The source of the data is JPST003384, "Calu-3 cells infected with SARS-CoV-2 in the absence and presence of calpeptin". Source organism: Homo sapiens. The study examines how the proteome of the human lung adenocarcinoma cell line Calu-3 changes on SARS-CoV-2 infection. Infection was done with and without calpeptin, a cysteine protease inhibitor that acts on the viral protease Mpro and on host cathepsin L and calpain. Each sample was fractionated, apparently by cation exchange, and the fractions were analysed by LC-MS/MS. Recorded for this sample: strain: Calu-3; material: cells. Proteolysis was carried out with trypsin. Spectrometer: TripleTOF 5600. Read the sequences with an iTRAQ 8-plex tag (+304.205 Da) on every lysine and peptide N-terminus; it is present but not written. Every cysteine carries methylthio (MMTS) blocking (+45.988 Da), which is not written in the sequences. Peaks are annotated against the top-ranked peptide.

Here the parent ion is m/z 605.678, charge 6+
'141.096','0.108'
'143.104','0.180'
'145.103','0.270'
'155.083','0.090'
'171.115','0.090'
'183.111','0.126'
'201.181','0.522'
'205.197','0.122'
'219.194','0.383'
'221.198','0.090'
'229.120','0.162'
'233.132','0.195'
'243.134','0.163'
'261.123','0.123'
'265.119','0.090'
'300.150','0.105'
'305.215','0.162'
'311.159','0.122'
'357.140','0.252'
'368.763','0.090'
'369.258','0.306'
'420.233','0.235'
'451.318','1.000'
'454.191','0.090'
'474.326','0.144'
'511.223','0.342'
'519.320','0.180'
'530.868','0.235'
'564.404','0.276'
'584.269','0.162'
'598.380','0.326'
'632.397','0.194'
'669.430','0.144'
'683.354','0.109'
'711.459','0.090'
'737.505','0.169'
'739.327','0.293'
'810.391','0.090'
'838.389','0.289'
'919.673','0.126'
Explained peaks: y1 (451.318), y2 (598.380), y3 (669.430), b1 (737.505), b1^2 (369.258), b3^2 (474.326), b4^2 (530.868), b7^2 (711.459), int(PGSD) (357.140)
Top hit: KPLLPYTPGSDVAGVIEAVGDNASAFK
Posterior probability: 90%
Molecular formula: C144[13C]21H266N39[15N]3O48; Bond coverage: 7 of 26; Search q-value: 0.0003; Source protein: Quinone oxidoreductase (CRYZ, Q08257); Residues: 62-88; Species: Homo sapiens; Measured neutral mass: 3628.024 Da